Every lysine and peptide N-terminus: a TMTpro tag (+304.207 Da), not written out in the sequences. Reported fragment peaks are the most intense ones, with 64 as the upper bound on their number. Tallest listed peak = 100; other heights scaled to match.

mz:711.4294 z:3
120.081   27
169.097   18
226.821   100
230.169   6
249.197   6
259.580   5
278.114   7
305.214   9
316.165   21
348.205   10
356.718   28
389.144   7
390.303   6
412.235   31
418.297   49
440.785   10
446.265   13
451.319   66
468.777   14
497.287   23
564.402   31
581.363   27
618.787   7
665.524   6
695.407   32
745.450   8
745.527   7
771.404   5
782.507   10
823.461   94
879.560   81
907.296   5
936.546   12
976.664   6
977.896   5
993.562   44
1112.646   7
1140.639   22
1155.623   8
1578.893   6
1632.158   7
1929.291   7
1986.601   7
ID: IYNQIGFLPAFLK (99%)
Mods: only the fixed ones
Elemental formula: C92[13C]14H164N18[15N]4O23
Theoretical neutral mass: 2131.2691 Da
Share of listed intensity explained: 63%
Backbone bonds with an ion: 11 of 12
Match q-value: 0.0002
Species: Bdellovibrio bacteriovorus
Precursor neutral mass: 2131.266 Da
Stretches of unproven order: A10-F11
Peak annotations: 823.461: b_4; 879.560: y_5; 451.319: y_1; 418.297: b_1; 993.562: b_6; 695.407: b_3; 564.402: y_2; 120.081: Imm-F; 581.363: b_2; 1140.639: b_7; 316.165: int(PAF); 169.097: int(PA); 936.546: b_5; 782.507: y_4; 305.214: cleaved tag; 1112.646: a_7; 278.114: int(YN); 390.303: a_1

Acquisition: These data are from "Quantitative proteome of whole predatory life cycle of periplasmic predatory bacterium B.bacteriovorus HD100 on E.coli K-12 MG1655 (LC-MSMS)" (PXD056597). The origin of the sample is Bdellovibrio bacteriovorus HD100. Experimental condition: strain: HD100 and K-12 MG1655; material: cell pellet; genotype: wild type; medium: Ca/HEPES buffer. Enzymatic digestion was performed using trypsin. Tandem mass spectra were obtained on Orbitrap Fusion Lumos.